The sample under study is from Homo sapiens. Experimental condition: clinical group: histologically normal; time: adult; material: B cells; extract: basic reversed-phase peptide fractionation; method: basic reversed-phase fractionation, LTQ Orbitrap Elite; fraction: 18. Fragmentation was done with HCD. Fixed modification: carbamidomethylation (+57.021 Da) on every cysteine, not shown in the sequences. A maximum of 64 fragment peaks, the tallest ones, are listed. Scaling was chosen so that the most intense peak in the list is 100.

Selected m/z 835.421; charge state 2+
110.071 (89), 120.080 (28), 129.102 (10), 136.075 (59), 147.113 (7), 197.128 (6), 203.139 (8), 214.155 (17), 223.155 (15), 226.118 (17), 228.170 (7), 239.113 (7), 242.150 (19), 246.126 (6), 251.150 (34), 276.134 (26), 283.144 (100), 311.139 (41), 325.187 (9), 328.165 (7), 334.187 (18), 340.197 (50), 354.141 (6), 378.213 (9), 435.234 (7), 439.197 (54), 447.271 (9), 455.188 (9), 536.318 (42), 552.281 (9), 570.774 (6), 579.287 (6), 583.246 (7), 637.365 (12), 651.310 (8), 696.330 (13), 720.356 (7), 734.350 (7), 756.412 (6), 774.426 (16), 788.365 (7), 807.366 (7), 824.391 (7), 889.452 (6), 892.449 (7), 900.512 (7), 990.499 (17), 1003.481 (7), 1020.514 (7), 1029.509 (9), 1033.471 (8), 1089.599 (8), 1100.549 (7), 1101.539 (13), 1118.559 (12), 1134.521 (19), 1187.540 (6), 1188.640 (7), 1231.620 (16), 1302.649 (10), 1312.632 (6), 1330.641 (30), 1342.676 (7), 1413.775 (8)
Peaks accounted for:
  110.071 immonium H
  120.080 immonium F
  136.075 immonium Y
  197.128 internal-PV
  203.139 y2
  214.155 internal-QL-CO
  223.155 internal-HL-CO
  239.113 internal-HT
  242.150 internal-QL
  251.150 internal-HL
  276.134 internal-FQ
  283.144 a2
  311.139 b2
  334.187 internal-PVH
  340.197 y3
  354.141 internal-TDH
  435.234 internal-HTPV
  439.197 b3
  447.271 internal-PVHL
  455.188 internal-TDHT
  536.318 y5
  552.281 b4
  637.365 y6
  734.350 b12++
  756.412 y7-H2O
  774.426 y7
  889.452 y8
  990.499 y9
  1033.471 b8
  1100.549 y10-H2O
  1101.539 y10-NH3
  1118.559 y10
  1134.521 b9
  1302.649 a11
  1312.632 b11-H2O
  1330.641 b11
  1342.676 y12-NH3
Suggested sequence: YFQLQTDHTPVHLA
Confidence: 0.99
Theoretical neutral mass: 1668.8260 Da
Intensity explained: 79%
Cleavages seen: 10 of 13
Taxon: Homo sapiens
Order not fixed by the main ion series: Y1-F2, P10-V11, L13-A14